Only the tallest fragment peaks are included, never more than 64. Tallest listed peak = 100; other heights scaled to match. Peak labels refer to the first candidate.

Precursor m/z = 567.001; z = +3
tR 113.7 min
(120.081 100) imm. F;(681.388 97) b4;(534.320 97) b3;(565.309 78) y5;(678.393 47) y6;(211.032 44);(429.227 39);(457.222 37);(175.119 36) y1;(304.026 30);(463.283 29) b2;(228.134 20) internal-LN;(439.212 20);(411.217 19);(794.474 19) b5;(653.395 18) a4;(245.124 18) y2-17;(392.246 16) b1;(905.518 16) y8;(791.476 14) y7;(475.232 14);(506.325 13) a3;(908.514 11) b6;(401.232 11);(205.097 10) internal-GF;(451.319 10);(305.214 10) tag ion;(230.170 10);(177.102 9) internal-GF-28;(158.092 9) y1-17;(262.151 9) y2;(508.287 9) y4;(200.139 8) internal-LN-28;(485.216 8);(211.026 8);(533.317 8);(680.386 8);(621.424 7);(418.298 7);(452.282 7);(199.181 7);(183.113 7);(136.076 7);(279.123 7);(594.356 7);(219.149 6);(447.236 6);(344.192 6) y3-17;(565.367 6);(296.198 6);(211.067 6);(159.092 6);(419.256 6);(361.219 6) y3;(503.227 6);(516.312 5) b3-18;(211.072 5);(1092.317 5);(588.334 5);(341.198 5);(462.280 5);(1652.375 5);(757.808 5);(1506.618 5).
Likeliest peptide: [TMTpro]-SAAFLNLIGFVSR (prob. 0.99)
Modifications: a TMTpro tag on the N-terminus
Matched intensity: 63%
Source protein: Biliverdin reductase A (Blvra, P46844)

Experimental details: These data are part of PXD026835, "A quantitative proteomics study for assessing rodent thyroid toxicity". The sample comes from Rattus norvegicus. Tissue lysed in RIPA buffer with inhibitors; SP3 digestion with trypsin; TMTpro 16-plex labelling; two fractions; nano-LC (UltiMate 3000, NanoMate ESI) on Q Exactive HF, top-15 data-dependent acquisition. The sample: strain: Wistar (RjHan:WI), male; material: liver; fraction: 2. The digestion used trypsin. Fragmentation was carried out by HCD, with Q Exactive HF as the instrument.